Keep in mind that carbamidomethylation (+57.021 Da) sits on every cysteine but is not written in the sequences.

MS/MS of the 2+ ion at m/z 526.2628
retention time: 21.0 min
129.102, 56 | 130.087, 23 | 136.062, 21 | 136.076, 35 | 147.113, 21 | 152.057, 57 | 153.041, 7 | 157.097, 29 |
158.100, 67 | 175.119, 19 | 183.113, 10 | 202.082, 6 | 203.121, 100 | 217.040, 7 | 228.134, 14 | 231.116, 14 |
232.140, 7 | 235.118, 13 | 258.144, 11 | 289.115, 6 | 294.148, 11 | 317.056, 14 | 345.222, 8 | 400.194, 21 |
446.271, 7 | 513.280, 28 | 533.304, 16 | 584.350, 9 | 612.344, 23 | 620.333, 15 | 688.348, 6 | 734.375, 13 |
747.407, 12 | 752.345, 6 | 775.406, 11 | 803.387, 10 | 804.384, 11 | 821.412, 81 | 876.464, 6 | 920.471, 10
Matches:
- MVSNSSTLGR [very strong, 99%]
Modified residues: none; Molecular formula: C41H74N14O16S; Calculated monoisotopic mass: 1050.5128 Da; Bond coverage: 9 of 9; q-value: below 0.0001; Taxon: Proteus mirabilis; Neutral mass: 1050.511 Da; Order not fixed by the main ion series: none
Fragment matches:
| m/z | ion |
|---|---|
| 203.121 | a2 |
| 821.412 | y8 |
| 175.119 | y1 |
| 533.304 | y5 |
| 620.333 | y6 |
| 231.116 | b2 |
| 734.375 | y7 |
| 804.384 | y8-NH3 |
| 803.387 | y8-H2O |
| 920.471 | y9 |
| 345.222 | y3 |
| 446.271 | y4 |
| 232.140 | y2 |
| 289.115 | internal SNS |
Looks chimeric with: RQDLVYEK [z=2] - y1 147.113, b3 400.194, b4 513.280, b5 612.344, b6 775.406

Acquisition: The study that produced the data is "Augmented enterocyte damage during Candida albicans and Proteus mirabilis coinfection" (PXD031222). Species in the dataset: Candida albicans and Proteus mirabilis HI4320. Recorded for this sample: strain: HI4320; medium: KBM cell culture medium; treatment: none (unconditioned medium); time: 5 h. Protease used: trypsin. The experiment used Q Exactive HF as its mass spectrometer.